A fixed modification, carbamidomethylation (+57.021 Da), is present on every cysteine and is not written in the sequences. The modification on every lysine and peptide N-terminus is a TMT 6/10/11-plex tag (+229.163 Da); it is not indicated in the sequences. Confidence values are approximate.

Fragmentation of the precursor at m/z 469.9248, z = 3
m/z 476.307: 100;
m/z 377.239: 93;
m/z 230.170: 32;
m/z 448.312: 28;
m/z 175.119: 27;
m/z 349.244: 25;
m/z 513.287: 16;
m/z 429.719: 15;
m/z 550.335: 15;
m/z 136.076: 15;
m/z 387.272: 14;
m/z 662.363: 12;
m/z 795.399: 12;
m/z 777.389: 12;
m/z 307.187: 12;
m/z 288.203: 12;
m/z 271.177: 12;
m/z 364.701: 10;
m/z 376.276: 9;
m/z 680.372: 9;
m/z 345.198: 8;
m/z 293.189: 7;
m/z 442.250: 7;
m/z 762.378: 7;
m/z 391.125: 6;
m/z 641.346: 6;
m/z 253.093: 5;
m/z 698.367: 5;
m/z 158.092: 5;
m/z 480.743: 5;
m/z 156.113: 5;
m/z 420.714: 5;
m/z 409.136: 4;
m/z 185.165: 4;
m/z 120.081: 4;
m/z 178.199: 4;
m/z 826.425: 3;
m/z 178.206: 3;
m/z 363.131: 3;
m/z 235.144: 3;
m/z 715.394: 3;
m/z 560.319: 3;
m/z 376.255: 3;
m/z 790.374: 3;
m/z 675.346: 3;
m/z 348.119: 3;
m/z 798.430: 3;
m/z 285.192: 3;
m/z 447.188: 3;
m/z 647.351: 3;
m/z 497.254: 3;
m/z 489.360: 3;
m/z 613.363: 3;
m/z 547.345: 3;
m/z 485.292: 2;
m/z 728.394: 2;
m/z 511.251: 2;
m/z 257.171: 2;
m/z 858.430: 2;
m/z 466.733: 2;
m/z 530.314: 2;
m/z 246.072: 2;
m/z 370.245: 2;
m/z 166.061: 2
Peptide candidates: unidentified

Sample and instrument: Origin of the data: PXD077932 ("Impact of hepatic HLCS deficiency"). Sample origin: Mus musculus. Experimental condition: run type: fraction series; material: liver; genotype: Hlcs floxed; time: 24 h fasted; tmt mix: eGFP-injected control and iCre-injected Hlcs liver knockout; fraction: 3. The protease here was trypsin. The peptide ions were fragmented by HCD; the mass spectrometer was Orbitrap Fusion Lumos.